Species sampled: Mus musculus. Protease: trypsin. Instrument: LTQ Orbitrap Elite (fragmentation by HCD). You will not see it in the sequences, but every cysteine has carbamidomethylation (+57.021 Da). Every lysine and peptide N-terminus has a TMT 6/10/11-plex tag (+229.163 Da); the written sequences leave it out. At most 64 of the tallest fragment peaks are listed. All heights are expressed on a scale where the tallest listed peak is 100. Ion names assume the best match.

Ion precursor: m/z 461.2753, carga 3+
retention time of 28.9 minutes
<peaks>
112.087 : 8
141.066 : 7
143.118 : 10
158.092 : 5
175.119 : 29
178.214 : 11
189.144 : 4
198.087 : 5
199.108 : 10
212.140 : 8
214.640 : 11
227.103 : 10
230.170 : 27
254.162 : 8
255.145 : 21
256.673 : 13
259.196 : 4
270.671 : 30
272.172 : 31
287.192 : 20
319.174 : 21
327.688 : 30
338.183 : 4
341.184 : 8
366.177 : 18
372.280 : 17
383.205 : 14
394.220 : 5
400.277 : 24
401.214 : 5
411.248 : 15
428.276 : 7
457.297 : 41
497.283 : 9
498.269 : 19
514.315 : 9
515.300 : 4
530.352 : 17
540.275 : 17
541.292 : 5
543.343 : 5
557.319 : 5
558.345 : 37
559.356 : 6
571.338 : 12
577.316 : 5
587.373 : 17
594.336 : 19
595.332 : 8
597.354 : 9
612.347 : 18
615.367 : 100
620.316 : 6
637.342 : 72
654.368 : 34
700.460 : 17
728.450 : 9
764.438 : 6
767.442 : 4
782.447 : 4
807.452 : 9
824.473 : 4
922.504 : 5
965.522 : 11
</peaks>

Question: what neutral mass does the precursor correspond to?
With 1.00728 as the proton mass, (m/z − 1.00728) × 3 = 1380.804 Da.

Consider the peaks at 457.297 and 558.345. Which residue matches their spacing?
The residue matching the gap of 101.048 is threonine (T), residue mass 101.048.

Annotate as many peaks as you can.
* 175.12 = y(1)
* 272.17 = y(2)
* 428.28 = y(3)
* 214.64 = y(3)++
* 557.32 = y(4)
* 654.37 = y(5)
* 327.69 = y(5)++
* 824.47 = y(7)
* 287.19 = b(1)
* 400.28 = b(2)
* 457.30 = b(3)
* 558.35 = b(4)
* 615.37 = b(5)
* 728.45 = b(6)
* 158.09 = y(1)-NH3
* 254.16 = y(2)-H2O
* 255.15 = y(2)-NH3
* 411.25 = y(3)-NH3
* 637.34 = y(5)-NH3
* 319.17 = y(5)-NH3++
* 807.45 = y(7)-NH3
* 965.52 = y(9)-NH3
* 597.35 = b(5)-H2O
* 259.20 = a(1)
* 372.28 = a(2)
* 530.35 = a(4)
* 587.37 = a(5)
* 700.46 = a(6)
* 199.11 = int. PE-CO
* 227.10 = int. PE
* 383.21 = int. PER
* 112.09 = Imm-R-NH3
* 230.17 = intact tag

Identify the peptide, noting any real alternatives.
1) GLGTGLPERPR 99%

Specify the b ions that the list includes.
b1, b2, b3, b4, b5 and b6.

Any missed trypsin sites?
Count: 0.

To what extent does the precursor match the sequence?
That is an error of 0.0 ppm, since the calculated m/z is 461.2753.

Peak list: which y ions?
y1, y2, y3, y4, y5 and y7.